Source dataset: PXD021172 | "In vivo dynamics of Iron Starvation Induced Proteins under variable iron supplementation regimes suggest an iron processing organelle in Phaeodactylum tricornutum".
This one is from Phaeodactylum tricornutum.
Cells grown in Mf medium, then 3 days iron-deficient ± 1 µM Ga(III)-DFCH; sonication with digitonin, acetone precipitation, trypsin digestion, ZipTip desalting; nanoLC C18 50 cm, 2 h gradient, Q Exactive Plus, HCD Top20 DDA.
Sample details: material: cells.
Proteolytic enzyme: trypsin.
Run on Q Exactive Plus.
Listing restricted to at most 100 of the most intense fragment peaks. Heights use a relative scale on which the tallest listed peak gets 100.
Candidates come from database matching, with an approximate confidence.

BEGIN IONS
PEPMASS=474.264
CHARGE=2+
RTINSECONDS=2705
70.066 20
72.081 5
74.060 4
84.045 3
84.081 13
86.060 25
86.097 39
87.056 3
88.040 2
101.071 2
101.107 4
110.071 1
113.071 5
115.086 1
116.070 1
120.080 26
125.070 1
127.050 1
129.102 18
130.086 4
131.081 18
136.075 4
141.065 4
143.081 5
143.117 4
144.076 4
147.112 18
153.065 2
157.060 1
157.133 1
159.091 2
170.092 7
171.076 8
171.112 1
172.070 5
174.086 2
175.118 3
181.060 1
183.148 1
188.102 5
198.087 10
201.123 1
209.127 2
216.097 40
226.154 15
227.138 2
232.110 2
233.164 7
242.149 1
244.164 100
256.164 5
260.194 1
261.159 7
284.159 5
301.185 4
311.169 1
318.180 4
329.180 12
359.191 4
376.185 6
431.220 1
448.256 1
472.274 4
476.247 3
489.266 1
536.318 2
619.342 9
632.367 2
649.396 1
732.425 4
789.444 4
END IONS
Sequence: [Carbamidomethyl]-TGLFLDPK
Assignment confidence: probable
Elemental formula: C44H70N10O13 | Monoisotopic mass: 946.5124 Da | Intensity explained: 78% | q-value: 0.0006
Identified fragments: 70.066: imm P, 74.060: imm T, 84.081: imm K-NH3, 86.097: imm L/I, 88.040: imm D, 101.107: imm K, 120.080: imm F, 129.102: y1-H2O, 130.086: y1-NH3, 131.081: a1, 143.117: int. GL-CO, 147.112: y1, 171.112: int. GL, 188.102: a2, 198.087: b2-H2O, 216.097: b2, 226.154: y2-H2O, 227.138: y2-NH3, 233.164: int. LF-CO, 244.164: y2, 261.159: int. LF, 301.185: a3, 311.169: b3-H2O, 318.180: int. GLF, 329.180: b3, 359.191: y3, 376.185: int. FLD, 448.256: a4, 472.274: y4, 476.247: b4, 489.266: int. LFLD, 619.342: y5, 732.425: y6, 789.444: y7